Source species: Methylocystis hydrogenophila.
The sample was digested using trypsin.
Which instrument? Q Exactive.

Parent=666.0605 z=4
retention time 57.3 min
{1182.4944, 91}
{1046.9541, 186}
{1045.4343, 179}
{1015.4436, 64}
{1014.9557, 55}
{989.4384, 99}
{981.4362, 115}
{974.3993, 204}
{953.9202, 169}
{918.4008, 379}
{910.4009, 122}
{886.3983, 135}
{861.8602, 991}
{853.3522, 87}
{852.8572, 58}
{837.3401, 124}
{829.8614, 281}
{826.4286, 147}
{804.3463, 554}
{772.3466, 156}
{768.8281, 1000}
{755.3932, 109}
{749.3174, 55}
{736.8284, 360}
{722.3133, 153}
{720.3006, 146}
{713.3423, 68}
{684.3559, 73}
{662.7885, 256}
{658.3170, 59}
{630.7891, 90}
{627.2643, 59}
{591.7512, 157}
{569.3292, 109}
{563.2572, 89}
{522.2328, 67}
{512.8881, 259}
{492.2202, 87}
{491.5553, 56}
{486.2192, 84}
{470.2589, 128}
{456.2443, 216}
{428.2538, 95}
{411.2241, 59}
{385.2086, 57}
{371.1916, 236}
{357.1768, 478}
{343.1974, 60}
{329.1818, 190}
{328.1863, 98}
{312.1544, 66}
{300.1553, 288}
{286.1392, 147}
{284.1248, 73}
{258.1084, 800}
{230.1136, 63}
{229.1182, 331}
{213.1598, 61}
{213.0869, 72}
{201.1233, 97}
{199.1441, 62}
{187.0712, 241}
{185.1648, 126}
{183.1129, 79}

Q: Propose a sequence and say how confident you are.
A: AGEVVIDAAIDAPDAAHAHDAEAM[Oxidation]ER - 99%

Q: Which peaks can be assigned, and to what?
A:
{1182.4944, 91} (y10)
{1046.9541, 186} (y20 2+)
{1045.4343, 179} (y9)
{1015.4436, 64} (none)
{1014.9557, 55} (y20-CH4SO 2+)
{989.4384, 99} (y19 2+)
{981.4362, 115} (y9-CH4SO)
{974.3993, 204} (y8)
{953.9202, 169} (y18 2+)
{918.4008, 379} (y17 2+)
{910.4009, 122} (y8-CH4SO)
{886.3983, 135} (y17-CH4SO 2+)
{861.8602, 991} (y16 2+)
{853.3522, 87} (y16-NH3 2+)
{852.8572, 58} (y16-H2O 2+)
{837.3401, 124} (y7)
{829.8614, 281} (y16-CH4SO 2+)
{826.4286, 147} (b9)
{804.3463, 554} (y15 2+)
{772.3466, 156} (y15-CH4SO 2+)
{768.8281, 1000} (y14 2+)
{755.3932, 109} (b8)
{749.3174, 55} (none)
{736.8284, 360} (y14-CH4SO 2+)
{722.3133, 153} (y6)
{720.3006, 146} (y13 2+)
{713.3423, 68} (none)
{684.3559, 73} (b7)
{662.7885, 256} (y12 2+)
{658.3170, 59} (y6-CH4SO)
{630.7891, 90} (y12-CH4SO 2+)
{627.2643, 59} (y11 2+)
{591.7512, 157} (y10 2+)
{569.3292, 109} (b6)
{563.2572, 89} (int. PDAAHA)
{522.2328, 67} (y4)
{512.8881, 259} (y14 3+)
{492.2202, 87} (int. PDAAH)
{491.5553, 56} (none)
{486.2192, 84} (none)
{470.2589, 128} (none)
{456.2443, 216} (b5)
{428.2538, 95} (none)
{411.2241, 59} (none)
{385.2086, 57} (int. GEVV)
{371.1916, 236} (int. IDAA)
{357.1768, 478} (b4)
{343.1974, 60} (none)
{329.1818, 190} (a4)
{328.1863, 98} (int. EVV)
{312.1544, 66} (none)
{300.1553, 288} (int. IDA)
{286.1392, 147} (int. GEV)
{284.1248, 73} (int. DAP)
{258.1084, 800} (b3)
{230.1136, 63} (a3)
{229.1182, 331} (int. EV)
{213.1598, 61} (int. VI)
{213.0869, 72} (int. PD)
{201.1233, 97} (int. EV-CO)
{199.1441, 62} (int. VV)
{187.0712, 241} (int. GE)
{185.1648, 126} (int. VI-CO)
{183.1129, 79} (none)

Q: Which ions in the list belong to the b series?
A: b3, b4, b5, b6, b7, b8 and b9.

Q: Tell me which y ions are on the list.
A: y4, y6, y7, y8, y9, y10, y11, y12, y13, y14, y15, y16, y17, y18, y19 and y20.

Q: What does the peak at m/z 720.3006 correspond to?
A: The peak at m/z 720.3006 belongs to y13 2+, i.e. the last 13 residues (DAAHAHDAEAMER), charge 2+.

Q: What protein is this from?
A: Copper chaperone PCu(A)C (F7D13_15355, A0ABX6EN09, Methylocystis rosea), residues 139 to 164 (shared; other genes: 1).